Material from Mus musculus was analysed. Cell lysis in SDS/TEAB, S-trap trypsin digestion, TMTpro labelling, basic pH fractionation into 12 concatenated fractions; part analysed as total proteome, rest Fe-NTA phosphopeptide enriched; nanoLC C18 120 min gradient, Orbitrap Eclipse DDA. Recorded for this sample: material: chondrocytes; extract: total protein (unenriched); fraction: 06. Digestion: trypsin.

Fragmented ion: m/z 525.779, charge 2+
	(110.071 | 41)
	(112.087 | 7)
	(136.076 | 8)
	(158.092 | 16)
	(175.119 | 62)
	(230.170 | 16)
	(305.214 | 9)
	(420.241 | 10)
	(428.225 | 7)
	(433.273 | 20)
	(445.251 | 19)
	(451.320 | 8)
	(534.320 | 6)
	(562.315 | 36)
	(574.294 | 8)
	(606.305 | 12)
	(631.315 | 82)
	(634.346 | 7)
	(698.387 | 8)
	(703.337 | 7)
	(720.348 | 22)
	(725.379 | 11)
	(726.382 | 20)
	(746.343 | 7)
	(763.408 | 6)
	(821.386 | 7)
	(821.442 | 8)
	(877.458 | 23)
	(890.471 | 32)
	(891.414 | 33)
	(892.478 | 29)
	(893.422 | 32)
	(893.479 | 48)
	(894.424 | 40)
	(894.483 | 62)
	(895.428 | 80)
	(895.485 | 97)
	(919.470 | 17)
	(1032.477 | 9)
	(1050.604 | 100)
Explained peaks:
- 175.119: y1 +R
- 445.251: y4 +NVG
- 574.294: y5 +E
- 631.315: y6 +G
- 420.241: b1 +[+304.2071]-D
- 606.305: b3 +GE
- 720.348: b4 +N
- 158.092: y1-17
- 428.225: y4-17
- 112.087: R-17 immonium
- 305.214: tag ion
Candidate: [+304.2071]-DGENVGR (almost certain, 99%)
Modified residues: a TMTpro tag on the N-terminus
Calculated monoisotopic mass: 1049.5426 Da
Intensity explained: 24%
Cleavages seen: 5 of 6
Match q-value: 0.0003
From protein: Zinc finger FYVE domain-containing protein (Zfyve9, A2A8R0)
Location: 247-253
Order not fixed by the main ion series: V5-G6